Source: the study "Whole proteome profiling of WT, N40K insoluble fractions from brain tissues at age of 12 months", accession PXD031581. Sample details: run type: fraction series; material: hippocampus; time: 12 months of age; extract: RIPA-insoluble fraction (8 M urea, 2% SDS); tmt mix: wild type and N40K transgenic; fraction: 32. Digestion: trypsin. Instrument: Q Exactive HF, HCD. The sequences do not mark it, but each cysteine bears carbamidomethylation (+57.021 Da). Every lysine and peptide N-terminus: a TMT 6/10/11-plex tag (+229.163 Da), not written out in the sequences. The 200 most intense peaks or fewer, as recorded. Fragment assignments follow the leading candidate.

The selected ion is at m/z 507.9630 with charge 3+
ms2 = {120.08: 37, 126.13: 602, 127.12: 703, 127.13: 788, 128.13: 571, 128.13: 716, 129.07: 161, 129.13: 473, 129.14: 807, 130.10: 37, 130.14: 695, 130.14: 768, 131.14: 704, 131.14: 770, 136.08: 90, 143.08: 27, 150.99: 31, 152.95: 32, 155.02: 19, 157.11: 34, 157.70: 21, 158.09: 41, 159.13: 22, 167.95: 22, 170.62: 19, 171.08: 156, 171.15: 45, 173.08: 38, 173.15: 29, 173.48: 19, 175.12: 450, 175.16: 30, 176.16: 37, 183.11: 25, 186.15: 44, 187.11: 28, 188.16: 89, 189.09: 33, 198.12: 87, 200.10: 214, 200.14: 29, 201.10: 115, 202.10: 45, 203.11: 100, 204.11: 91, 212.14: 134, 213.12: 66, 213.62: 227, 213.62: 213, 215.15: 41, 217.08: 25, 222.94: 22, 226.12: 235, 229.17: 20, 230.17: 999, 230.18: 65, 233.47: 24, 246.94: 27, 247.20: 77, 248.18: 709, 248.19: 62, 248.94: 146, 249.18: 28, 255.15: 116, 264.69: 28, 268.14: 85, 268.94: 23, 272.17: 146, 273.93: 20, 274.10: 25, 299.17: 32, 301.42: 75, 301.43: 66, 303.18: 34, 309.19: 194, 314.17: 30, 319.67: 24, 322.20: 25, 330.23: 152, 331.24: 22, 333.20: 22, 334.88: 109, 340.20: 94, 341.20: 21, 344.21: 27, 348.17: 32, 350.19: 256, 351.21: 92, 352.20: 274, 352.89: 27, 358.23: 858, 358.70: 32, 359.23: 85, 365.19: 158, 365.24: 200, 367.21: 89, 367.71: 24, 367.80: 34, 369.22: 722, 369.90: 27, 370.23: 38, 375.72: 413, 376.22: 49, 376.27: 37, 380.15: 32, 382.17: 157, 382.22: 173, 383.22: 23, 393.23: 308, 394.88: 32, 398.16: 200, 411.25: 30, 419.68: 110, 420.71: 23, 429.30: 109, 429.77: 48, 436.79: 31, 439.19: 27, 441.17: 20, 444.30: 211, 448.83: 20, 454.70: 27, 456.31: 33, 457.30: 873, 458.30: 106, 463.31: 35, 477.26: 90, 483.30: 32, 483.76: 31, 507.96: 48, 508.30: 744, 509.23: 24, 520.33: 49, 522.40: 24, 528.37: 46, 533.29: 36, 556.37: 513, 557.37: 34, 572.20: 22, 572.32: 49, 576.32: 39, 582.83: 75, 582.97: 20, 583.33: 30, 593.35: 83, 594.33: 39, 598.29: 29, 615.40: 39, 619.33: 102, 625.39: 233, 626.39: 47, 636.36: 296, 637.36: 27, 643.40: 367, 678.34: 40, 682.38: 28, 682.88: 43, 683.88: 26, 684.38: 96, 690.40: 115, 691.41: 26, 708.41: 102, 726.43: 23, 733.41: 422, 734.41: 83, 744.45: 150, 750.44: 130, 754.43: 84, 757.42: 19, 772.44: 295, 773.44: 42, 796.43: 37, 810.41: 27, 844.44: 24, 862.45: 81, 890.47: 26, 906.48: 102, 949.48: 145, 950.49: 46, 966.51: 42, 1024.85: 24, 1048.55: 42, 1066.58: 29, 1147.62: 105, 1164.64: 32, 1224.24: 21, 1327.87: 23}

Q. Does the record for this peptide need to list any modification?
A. No, nothing to report.

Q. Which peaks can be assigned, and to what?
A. 230.17 [cleaved tag], 457.30 [b2], 358.23 [b1], 129.14 [reporter ion], 127.13 [reporter ion], 131.14 [reporter ion], 130.14 [reporter ion], 369.22 [y3], 128.13 [reporter ion], 131.14 [reporter ion], 127.12 [reporter ion], 130.14 [reporter ion], 126.13 [reporter ion], 128.13 [reporter ion], 556.37 [b3], 129.13 [reporter ion], 175.12 [y1], 733.41 [y6-NH3], 375.72 [y6^2], 643.40 [b4], 636.36 [y5-NH3], 772.44 [b5], 352.20 [y3-NH3], 226.12 [internal PQ], 625.39 [b4-H2O], 382.22 [internal PQR], 330.23 [a1], 744.45 [a5], 272.17 [y2], 949.48 [y8-NH3], 750.44 [y6], 255.15 [y2-NH3], 429.30 [a2], 458.30 [b2+i], 1147.62 [y10-NH3], 351.21 [y3-H2O], 367.21 [y6-NH3^2], 198.12 [internal PQ-CO], 359.23 [b1+i], 754.43 [b5-H2O], 734.41 [y6-NH3+i], 862.45 [y7-NH3], 582.83 [y10^2], 376.22 [y6^2+i], 507.96 [parent^3], 626.39 [b4-H2O+i], 950.49 [y8-NH3+i], 528.37 [a3], 773.44 [b5+i], 1048.55 [y9-NH3], 966.51 [y8], 158.09 [y1-NH3], 576.32 [internal PQRPP], 615.40 [a4], 370.23 [y3+i], 533.29 [y9^2], 157.11 [y1-H2O], 557.37 [b3+i], 189.09 [internal SE-CO], 1164.64 [y10], 483.76 [y8^2], 583.33 [y10^2+i], 187.11 [internal VS], 637.36 [y5-NH3+i], 217.08 [internal SE], 367.71 [y6-NH3^2+i], 383.22 [internal PQR+i], 331.24 [a1+i]

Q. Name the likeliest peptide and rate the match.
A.
1) QVVSEPQRPPR	firm

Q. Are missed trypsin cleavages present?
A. No missed sites.

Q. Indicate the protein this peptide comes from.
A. Isoform 3 of Transmembrane protein 237 (Tmem237, Q3V0J1-3), residues 5 to 15.

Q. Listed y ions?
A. y1, y2, y3, y6, y8, y9 and y10.